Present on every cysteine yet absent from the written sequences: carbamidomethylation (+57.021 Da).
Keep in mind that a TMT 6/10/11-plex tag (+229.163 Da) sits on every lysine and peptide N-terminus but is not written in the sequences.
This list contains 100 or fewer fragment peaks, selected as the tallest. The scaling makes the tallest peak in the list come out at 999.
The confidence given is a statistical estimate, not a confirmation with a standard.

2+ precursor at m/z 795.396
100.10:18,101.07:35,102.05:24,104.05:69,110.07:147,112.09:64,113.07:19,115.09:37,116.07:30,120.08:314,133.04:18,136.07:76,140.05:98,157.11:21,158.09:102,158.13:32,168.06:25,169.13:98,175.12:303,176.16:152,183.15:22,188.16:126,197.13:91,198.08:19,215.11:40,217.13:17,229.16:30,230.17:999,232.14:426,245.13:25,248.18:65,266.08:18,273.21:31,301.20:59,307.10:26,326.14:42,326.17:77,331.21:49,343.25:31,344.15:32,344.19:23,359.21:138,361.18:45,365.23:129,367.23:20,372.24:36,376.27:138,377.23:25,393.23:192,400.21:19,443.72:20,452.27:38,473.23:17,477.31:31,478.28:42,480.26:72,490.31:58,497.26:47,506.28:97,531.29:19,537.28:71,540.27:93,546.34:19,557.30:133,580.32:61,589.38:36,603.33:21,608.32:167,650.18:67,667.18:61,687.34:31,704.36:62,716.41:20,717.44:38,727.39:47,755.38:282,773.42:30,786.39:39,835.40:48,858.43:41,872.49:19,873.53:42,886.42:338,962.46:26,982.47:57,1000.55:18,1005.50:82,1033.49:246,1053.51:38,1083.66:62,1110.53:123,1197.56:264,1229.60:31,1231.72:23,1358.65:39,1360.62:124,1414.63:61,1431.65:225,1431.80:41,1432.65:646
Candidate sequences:
#1 YSGAFMFPVEGR (very high)
PTMs: only the fixed ones | Chemical formula: C71[13C]4H109N16[15N]O19S | Calculated monoisotopic mass: 1588.7911 Da | Explained intensity: 62% | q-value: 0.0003 | Protein: Short-chain collagen C4-like (NEMVEDRAFT_v1g85102, A7RKH3) | Location: 86-97 | Protein's organism: Nematostella vectensis | Neutral mass: 1588.777 Da | Order not shown by the fragments: P8-V9
Ions assigned: 102.05 imm E; 104.05 imm M; 112.09 imm R-NH3; 120.08 imm F; 136.07 imm Y; 157.11 y1-H2O; 158.09 y1-NH3; 169.13 PV-CO internal; 175.12 y1; 197.13 PV internal; 215.11 y2-NH3; 217.13 FP-CO internal; 230.17 whole tag; 232.14 y2; 245.13 FP internal; 326.17 PVE internal; 344.15 y3-NH3; 344.19 FPV internal; 361.18 y3; 365.23 a1; 393.23 b1; 452.27 a2; 473.23 FPVE internal; 480.26 b2; 537.28 b3; 540.27 y5-NH3; 557.30 y5; 580.32 a4; 608.32 b4; 687.34 y6-NH3; 704.36 y6; 727.39 a5; 755.38 b5; 786.39 parent-H2O(2+); 835.40 y7; 858.43 a6; 886.42 b6; 982.47 y8; 1005.50 a7; 1033.49 b7; 1053.51 y9; 1110.53 y10; 1197.56 y11; 1229.60 b9; 1358.65 b10

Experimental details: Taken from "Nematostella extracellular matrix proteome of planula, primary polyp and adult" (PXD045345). Organism of origin: Nematostella vectensis. Conditions of this sample: material: decellularized mesoglea (extracellular matrix). Enzyme: trypsin. The peptides were measured on Q Exactive.